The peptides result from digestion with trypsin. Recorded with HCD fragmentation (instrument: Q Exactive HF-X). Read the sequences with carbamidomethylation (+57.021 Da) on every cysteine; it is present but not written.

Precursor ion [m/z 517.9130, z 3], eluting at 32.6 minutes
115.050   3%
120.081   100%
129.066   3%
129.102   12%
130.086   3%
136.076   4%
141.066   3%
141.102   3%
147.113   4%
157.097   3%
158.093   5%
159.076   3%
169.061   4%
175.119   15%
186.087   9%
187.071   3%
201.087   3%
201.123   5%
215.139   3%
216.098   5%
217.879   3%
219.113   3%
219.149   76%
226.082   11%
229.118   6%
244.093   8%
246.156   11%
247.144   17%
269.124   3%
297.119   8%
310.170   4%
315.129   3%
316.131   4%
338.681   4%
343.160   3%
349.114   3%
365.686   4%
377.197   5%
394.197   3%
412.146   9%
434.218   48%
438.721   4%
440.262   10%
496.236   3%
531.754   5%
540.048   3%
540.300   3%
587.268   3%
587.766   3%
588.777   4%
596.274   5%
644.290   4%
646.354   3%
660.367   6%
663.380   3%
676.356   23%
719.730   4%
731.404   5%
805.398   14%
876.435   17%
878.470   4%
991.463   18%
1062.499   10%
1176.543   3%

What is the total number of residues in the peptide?
13 residues.

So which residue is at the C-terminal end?
That is arginine (R).

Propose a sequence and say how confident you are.
FVENADAEK[GG]GMAR
Conf.: 99%
Next best: none in contention

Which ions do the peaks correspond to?
120.08 -> Imm-F, 158.09 -> y1-NH3, 159.08 -> internal-AD-CO, 175.12 -> y1, 186.09 -> internal-NA, 187.07 -> internal-AD, 201.09 -> internal-AE, 201.12 -> internal-VE-CO, 216.10 -> internal-EN-CO, 219.15 -> a2, 226.08 -> internal-EN-H2O, 229.12 -> internal-VE, 244.09 -> internal-EN, 246.16 -> y2, 247.14 -> b2, 297.12 -> internal-ENA-H2O, 315.13 -> internal-ENA, 338.68 -> y5++, 343.16 -> internal-VEN, 377.20 -> y3, 394.20 -> y6-H2O++, 434.22 -> y4, 438.72 -> y7++, 496.24 -> y8++, 531.75 -> y9++, 588.78 -> y10++, 644.29 -> y11-H2O++, 676.36 -> y5, 805.40 -> y6, 876.44 -> y7, 991.46 -> y8, 1062.50 -> y9, 1176.54 -> y10